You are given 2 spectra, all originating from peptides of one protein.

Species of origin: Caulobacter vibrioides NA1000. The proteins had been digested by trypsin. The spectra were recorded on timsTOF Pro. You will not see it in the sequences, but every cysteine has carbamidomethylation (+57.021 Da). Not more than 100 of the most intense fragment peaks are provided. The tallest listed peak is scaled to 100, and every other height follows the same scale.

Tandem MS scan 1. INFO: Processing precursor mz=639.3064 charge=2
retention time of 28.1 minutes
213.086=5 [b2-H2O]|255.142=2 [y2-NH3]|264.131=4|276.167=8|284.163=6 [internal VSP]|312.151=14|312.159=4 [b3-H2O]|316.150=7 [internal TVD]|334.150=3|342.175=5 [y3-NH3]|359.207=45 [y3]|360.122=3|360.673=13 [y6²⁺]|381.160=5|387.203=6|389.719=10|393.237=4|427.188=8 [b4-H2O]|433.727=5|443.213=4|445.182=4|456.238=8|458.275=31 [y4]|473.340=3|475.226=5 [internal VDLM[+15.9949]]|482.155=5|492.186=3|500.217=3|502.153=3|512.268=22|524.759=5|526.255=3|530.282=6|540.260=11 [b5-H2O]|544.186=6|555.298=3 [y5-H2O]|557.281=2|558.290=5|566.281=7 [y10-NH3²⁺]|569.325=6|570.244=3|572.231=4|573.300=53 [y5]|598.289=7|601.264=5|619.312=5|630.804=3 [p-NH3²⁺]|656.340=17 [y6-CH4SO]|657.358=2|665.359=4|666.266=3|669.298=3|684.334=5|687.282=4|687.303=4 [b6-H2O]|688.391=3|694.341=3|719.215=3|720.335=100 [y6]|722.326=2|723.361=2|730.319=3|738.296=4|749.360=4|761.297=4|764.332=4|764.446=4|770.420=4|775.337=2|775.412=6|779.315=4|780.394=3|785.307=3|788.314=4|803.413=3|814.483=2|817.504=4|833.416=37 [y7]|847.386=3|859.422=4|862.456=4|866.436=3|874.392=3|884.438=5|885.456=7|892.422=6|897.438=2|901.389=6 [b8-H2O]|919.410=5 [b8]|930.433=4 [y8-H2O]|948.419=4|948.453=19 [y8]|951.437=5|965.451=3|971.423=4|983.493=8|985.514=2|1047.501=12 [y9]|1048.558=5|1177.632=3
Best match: ETVDLM[+15.9949]DVSPR (0.99)

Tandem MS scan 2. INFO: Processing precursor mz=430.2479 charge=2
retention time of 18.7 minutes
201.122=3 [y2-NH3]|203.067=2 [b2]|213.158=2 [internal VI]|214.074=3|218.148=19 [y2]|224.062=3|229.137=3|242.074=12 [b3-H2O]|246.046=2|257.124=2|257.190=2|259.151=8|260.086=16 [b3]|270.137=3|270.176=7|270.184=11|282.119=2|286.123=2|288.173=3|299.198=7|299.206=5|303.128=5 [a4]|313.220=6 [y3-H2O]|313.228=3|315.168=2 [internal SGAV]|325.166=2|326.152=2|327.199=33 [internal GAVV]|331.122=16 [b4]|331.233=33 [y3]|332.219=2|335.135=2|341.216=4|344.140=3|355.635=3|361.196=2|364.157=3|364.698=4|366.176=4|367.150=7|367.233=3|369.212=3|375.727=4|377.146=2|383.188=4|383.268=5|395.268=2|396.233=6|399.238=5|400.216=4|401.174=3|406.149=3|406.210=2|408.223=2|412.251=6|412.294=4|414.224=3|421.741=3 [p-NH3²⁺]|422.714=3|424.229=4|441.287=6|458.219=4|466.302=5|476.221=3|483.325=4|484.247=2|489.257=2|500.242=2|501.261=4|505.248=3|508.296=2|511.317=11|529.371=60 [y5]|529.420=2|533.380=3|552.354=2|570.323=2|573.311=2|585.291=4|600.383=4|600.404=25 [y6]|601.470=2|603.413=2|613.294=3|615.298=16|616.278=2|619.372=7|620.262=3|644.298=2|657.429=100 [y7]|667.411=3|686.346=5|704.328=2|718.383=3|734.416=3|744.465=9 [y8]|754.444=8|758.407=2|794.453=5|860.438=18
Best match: DSGAVVIAK (0.99)

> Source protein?
DNA-directed RNA polymerase subunit beta (rpoB, B8GZW7).

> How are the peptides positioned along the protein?
ETVDLMDVSPR (655-665), DSGAVVIAK (718-726).

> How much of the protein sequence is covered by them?
1% of the protein: 20 of 1356 residues.